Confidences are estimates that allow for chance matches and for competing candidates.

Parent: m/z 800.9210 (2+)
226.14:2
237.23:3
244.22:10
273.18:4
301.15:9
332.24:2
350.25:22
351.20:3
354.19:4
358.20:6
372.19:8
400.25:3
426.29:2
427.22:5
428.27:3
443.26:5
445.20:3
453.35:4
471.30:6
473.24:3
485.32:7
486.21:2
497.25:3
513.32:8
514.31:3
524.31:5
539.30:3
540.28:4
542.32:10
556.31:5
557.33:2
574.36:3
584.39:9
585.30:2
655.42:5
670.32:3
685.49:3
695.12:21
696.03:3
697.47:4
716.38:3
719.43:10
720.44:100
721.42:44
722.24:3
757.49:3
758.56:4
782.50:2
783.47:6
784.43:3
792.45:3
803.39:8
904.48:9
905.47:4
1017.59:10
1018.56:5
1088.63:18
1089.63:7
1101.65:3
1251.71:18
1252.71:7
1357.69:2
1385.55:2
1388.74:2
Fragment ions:
mz,ion
226.14,y2-18
244.22,y2
332.24,b3-18
350.25,b3
351.20,b3+i
358.20,y3
473.24,y4
485.32,a4
513.32,b4
514.31,b4+i
556.31,a5
584.39,b5
585.30,b5+i
695.12,y13^2
697.47,b6
716.38,y7
803.39,y8
904.48,y9
905.47,y9+i
1017.59,y10
1018.56,y10+i
1088.63,y11
1089.63,y11+i
1251.71,y12
1252.71,y12+i
1357.69,b13
1388.74,y13
Peptide call: IVHYALTSGSVDNPK, 0.99
Molecular formula: C71H113N19O23
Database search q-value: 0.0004
Precursor neutral mass: 1599.827 Da

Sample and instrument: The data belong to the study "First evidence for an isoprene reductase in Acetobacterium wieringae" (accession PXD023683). Sample details: organism: enrichment culture (Acetobacterium wieringae and Comamonas sp.); material: cells; medium: H2/bicarbonate minimal medium; treatment: no isoprene; time: 10 days. Digestion was done with trypsin. Measured on Orbitrap Fusion Lumos (HCD). Expect fragment mass errors of up to 0.5 m/z.